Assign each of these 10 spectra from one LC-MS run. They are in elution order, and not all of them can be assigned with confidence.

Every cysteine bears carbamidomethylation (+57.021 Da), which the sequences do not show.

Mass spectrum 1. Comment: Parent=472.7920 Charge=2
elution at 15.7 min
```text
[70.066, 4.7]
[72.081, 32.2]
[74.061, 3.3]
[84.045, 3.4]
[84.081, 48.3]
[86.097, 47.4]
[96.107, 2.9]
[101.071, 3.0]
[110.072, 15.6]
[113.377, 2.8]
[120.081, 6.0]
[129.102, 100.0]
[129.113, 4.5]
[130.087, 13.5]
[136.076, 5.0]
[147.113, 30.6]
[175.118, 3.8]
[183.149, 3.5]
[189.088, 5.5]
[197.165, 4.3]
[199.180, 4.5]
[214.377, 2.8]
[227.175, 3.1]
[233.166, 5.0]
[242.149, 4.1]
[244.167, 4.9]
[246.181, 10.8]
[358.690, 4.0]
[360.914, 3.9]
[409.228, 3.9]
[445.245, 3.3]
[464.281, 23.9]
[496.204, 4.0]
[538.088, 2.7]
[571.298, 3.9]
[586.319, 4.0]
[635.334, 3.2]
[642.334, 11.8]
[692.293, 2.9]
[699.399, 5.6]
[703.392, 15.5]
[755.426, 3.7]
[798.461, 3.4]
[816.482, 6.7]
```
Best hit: KIQSEIVK (confidence 0.85); something unlisted (confidence 0.15)
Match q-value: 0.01; Protein match: 5-formyltetrahydrofolate cyclo-ligase (PSYICH_LOCUS8239, A0A9P0CZ65)
Peaks accounted for:
72.08 imm(V)
84.05 imm(E-H2O)
84.08 imm(K-NH3)
86.10 imm(L/I)
101.07 imm(Q)
129.10 y1-H2O
130.09 y1-NH3
147.11 y1
242.15 internal-IQ
246.18 y2
464.28 p-NH3²⁺
586.32 b5
699.40 b6
703.39 y6
816.48 y7

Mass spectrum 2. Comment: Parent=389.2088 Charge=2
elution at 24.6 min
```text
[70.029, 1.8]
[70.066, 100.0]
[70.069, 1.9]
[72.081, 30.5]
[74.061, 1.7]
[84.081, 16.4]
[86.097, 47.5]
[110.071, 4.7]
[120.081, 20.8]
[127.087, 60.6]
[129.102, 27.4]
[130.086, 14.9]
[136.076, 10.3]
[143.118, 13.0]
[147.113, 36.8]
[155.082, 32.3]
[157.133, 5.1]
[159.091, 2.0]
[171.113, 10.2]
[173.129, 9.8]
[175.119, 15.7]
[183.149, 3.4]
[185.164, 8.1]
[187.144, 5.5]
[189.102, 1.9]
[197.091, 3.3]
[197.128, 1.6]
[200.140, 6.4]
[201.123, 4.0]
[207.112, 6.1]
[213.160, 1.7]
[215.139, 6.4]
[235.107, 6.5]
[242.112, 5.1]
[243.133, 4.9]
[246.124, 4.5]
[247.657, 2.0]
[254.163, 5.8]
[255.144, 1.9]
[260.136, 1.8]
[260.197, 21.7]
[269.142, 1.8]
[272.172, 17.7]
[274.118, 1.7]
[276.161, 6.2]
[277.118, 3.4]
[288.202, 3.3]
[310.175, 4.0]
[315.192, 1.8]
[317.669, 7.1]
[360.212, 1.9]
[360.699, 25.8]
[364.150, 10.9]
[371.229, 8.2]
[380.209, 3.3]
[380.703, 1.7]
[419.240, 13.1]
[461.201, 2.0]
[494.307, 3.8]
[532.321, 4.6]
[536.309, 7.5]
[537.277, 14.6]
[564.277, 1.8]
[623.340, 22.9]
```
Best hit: GPSFEIK (confidence 0.60); something unlisted (confidence 0.40)
Peaks accounted for:
70.07 imm(P)
84.08 imm(K-NH3)
86.10 imm(L/I)
120.08 imm(F)
127.09 a2
129.10 y1-H2O
130.09 y1-NH3
147.11 y1
155.08 b2
207.11 internal-SF-CO
215.14 internal-EI-CO
235.11 internal-SF
242.11 b3
243.13 internal-EI
260.20 y2
277.12 internal-FE
360.70 y6²⁺
364.15 internal-SFE
371.23 y3-H2O
380.21 p-H2O²⁺
461.20 internal-PSFE
536.31 y4
623.34 y5

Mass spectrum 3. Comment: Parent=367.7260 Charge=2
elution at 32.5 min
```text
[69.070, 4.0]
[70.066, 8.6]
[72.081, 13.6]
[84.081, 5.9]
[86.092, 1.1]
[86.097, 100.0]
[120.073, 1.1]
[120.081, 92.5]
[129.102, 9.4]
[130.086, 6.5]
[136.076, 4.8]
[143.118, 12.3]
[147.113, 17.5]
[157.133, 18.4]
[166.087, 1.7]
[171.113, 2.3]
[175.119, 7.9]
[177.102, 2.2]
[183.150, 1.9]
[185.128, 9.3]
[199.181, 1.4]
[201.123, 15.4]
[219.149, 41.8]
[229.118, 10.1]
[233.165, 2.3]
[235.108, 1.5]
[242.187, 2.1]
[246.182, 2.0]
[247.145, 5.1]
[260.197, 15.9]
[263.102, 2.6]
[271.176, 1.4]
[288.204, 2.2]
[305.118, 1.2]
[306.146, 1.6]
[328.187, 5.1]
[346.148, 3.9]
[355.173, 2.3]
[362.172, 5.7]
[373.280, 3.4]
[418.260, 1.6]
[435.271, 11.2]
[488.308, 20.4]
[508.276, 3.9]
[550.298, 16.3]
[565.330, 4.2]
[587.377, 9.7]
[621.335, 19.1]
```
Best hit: unidentified

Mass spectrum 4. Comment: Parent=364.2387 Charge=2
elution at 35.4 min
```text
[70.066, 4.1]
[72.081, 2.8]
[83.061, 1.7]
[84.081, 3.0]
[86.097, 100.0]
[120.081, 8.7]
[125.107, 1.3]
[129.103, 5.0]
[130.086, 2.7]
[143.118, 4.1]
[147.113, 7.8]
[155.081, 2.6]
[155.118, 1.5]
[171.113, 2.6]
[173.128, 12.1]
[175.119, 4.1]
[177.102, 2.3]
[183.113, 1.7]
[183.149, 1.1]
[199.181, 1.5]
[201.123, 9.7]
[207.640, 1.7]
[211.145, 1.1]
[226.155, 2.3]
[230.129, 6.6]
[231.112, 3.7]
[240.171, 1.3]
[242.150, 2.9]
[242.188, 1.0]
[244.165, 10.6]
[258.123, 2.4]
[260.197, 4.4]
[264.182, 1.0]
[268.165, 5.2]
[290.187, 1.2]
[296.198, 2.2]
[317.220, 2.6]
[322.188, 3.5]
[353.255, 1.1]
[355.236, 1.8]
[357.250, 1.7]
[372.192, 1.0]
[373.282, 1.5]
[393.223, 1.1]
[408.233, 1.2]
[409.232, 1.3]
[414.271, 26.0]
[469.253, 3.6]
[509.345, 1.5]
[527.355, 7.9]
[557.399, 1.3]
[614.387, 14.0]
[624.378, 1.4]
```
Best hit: LSLPGIK (confidence 0.95)
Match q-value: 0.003; Protein match: Eukaryotic translation initiation factor 3 subunit D (PSYICH_LOCUS6663, A0A9P0CMT1)
Peaks accounted for:
70.07 imm(P)
84.08 imm(K-NH3)
86.10 imm(L/I)
129.10 y1-H2O
130.09 y1-NH3
143.12 internal-GI-CO
147.11 y1
155.08 internal-PG
171.11 internal-GI
173.13 a2
183.11 b2-H2O
183.15 internal-LP-CO
201.12 b2
207.64 y4²⁺
211.15 internal-LP
242.19 y2-H2O
260.20 y2
264.18 y5²⁺
268.17 internal-LPG
296.20 b3-H2O
317.22 y3
355.24 p-H2O²⁺
414.27 y4
527.36 y5
614.39 y6

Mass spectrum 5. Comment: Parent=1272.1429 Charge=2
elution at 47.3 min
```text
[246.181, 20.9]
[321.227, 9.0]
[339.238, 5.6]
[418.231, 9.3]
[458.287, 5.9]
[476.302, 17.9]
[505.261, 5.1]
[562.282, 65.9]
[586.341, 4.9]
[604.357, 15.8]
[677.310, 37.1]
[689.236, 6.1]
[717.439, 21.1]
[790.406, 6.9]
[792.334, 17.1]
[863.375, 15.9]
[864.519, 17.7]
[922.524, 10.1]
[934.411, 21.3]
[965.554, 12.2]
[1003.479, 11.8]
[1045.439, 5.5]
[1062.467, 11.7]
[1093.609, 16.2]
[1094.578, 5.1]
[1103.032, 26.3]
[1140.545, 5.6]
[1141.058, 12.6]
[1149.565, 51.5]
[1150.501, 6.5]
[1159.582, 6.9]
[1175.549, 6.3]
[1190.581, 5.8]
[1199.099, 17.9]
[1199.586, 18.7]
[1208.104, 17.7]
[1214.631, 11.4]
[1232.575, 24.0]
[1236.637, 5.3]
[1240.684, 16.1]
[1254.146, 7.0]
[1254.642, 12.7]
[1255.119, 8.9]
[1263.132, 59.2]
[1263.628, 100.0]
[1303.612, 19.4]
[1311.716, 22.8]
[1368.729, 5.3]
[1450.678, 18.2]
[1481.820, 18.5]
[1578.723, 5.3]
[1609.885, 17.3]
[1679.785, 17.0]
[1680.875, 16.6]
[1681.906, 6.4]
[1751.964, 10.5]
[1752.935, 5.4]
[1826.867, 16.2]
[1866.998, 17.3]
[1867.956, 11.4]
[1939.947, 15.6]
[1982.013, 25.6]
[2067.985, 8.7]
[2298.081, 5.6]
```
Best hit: unknown

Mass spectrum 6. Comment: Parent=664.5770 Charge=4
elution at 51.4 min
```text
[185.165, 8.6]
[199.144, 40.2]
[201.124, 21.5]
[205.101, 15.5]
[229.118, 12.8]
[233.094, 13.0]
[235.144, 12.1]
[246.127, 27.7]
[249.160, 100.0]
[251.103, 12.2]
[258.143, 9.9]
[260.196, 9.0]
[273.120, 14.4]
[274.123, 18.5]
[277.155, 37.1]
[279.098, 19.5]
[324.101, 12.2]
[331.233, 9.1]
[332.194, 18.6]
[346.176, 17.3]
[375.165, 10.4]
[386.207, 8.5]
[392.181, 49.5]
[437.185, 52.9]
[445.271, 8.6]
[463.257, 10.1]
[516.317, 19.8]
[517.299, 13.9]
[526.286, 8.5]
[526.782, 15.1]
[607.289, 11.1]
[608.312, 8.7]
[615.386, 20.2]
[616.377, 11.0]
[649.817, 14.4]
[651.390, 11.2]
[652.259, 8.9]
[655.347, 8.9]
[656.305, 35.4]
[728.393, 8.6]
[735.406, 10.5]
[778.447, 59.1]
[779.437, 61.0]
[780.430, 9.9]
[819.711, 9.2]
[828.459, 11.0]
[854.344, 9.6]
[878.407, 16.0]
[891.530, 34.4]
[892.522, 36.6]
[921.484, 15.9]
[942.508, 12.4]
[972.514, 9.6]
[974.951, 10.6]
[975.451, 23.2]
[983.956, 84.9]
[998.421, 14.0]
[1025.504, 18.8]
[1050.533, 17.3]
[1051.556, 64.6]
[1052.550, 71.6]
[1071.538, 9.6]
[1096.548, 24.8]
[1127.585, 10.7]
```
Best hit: VVLDYVPNHTSDQHEWFQEALK (confidence 0.90)
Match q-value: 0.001; Protein match: alpha-glucosidase (PSYICH_LOCUS1132, A0A9P0G5P4)
Peaks accounted for:
199.14 b2
260.20 y2
331.23 y3
392.18 internal-LDY
649.82 y10-NH3²⁺
656.31 y16³⁺
735.41 y6
819.71 y20³⁺
878.41 y14²⁺
921.48 y7
974.95 y16-H2O²⁺
975.45 y16-NH3²⁺
983.96 y16²⁺
1050.53 y8
Probable co-eluting peptide: LYCIYVAIGQK, charge 2, m/z 664.36; its peaks: b2 277.16, y3 332.19, b3 437.19, y5 516.32, y6 615.39, y7 778.45, y8 891.53, y9 1051.56

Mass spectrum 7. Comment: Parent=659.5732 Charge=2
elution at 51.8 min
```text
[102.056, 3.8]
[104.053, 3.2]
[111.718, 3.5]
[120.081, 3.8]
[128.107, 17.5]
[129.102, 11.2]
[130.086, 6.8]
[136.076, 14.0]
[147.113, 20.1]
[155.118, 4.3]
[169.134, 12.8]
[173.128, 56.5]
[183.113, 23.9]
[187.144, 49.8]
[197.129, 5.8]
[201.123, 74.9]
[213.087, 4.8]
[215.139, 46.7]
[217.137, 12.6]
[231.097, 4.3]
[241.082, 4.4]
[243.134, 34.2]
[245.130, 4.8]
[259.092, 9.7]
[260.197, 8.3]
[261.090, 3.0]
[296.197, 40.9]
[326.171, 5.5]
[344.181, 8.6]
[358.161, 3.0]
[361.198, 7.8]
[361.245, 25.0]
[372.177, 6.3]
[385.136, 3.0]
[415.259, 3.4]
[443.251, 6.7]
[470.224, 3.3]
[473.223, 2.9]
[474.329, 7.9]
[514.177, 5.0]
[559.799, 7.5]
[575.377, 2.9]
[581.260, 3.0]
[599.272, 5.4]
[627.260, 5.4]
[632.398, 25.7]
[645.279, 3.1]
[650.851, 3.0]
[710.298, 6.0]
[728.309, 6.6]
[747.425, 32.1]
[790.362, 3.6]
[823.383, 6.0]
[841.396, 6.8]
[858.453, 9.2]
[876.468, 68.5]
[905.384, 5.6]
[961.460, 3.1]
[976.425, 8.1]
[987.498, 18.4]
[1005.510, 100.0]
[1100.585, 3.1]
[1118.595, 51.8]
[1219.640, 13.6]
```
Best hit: unidentified
A peptide near this m/z would explain some peaks: VTIEEDGTITIK, charge 2, m/z 659.86; its peaks: y1 147.11, b2 201.12, y2 260.20, y3 361.25, b4 443.25, y4 474.33, y5 575.38, y6 632.40, y7 747.43, y8 876.47, y9 1005.51, y10 1118.60, y11 1219.64

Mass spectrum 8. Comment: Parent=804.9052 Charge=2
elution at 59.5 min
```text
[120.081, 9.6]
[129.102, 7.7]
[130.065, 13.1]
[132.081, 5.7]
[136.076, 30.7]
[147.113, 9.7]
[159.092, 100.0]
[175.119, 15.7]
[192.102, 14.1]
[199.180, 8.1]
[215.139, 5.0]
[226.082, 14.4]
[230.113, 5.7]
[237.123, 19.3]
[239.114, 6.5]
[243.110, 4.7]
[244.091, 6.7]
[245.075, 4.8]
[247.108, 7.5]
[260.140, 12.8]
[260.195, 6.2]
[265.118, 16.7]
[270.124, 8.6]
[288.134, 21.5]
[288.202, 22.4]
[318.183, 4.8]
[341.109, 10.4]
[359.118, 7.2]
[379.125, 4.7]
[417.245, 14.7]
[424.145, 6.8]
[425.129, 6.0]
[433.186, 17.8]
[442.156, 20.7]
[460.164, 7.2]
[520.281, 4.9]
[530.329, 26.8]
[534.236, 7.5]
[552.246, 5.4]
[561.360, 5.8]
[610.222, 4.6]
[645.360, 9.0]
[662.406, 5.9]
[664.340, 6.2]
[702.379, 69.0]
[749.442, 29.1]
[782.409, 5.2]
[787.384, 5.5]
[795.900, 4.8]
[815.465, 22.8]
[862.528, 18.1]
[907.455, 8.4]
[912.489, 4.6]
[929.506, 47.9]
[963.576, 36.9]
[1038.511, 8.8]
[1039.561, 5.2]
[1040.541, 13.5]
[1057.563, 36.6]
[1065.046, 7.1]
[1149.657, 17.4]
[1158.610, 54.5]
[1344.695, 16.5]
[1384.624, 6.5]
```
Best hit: YTWTQNLGDIELR (confidence 0.99)
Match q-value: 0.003; Protein match: Nuclear migration protein nudC (PSYICH_LOCUS6751, A0A9P0CSQ3)
Peaks accounted for:
136.08 imm(Y)
159.09 imm(W)
175.12 y1
230.11 internal-TQ
237.12 a2
243.11 internal-QN
247.11 b2-H2O
260.14 internal-TW-CO
265.12 b2
270.12 internal-TW-H2O
288.13 internal-TW
288.20 y2
417.25 y3
433.19 b3-H2O
520.28 y9-H2O²⁺
530.33 y4
534.24 b4-H2O
552.25 b4
645.36 y5
664.34 y11-NH3²⁺
702.38 y6
795.90 p-H2O²⁺
815.47 y7
912.49 y8-NH3
929.51 y8
1039.56 y9-H2O
1040.54 y9-NH3
1057.56 y9
1158.61 y10
1344.70 y11

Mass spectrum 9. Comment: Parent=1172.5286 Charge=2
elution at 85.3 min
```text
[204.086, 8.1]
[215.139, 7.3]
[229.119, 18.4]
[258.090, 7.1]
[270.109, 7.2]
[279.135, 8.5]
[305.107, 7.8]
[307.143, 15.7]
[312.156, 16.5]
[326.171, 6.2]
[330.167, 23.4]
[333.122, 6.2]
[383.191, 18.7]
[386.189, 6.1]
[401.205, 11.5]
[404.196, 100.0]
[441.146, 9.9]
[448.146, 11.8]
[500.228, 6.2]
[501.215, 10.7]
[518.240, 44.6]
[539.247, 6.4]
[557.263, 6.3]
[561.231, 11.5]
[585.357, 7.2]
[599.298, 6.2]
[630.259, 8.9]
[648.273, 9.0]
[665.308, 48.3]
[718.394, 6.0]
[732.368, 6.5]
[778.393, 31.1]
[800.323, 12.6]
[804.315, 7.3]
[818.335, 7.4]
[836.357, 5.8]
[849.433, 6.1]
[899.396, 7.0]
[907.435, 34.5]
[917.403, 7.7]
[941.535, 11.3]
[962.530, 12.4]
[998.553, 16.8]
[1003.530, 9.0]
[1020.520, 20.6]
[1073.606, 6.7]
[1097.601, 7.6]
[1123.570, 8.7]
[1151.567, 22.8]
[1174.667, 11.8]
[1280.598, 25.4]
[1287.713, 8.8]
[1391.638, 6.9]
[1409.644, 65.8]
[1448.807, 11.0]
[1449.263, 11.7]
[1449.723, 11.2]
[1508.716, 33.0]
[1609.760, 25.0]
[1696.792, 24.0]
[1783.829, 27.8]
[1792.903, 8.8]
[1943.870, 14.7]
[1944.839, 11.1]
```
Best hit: none found

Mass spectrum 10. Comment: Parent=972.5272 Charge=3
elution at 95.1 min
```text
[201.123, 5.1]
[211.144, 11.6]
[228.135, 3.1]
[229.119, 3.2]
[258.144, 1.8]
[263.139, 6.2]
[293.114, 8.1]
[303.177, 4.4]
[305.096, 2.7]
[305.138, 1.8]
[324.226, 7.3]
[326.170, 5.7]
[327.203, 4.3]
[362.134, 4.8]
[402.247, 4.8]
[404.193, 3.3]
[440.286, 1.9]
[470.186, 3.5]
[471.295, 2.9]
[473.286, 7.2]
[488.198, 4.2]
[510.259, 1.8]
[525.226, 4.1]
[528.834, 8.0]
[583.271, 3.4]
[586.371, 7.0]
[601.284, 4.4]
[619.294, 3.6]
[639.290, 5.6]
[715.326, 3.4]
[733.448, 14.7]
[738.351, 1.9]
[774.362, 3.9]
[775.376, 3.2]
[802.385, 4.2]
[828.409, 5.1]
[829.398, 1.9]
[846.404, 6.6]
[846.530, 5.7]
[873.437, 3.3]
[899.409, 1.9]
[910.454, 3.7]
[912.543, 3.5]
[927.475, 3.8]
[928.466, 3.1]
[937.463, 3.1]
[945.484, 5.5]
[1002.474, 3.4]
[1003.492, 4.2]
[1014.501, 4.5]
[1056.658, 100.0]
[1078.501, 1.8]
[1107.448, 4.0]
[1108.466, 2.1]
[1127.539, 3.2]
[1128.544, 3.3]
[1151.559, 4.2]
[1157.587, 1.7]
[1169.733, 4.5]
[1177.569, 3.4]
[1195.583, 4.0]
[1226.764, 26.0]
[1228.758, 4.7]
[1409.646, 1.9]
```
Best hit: none found

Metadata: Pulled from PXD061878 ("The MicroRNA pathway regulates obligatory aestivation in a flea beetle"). Taxon: Psylliodes chrysocephalus. Sample conditions: material: whole body, adult females (pool of 4). Protease used: trypsin. The instrument in this experiment was Q Exactive; ions were fragmented by HCD.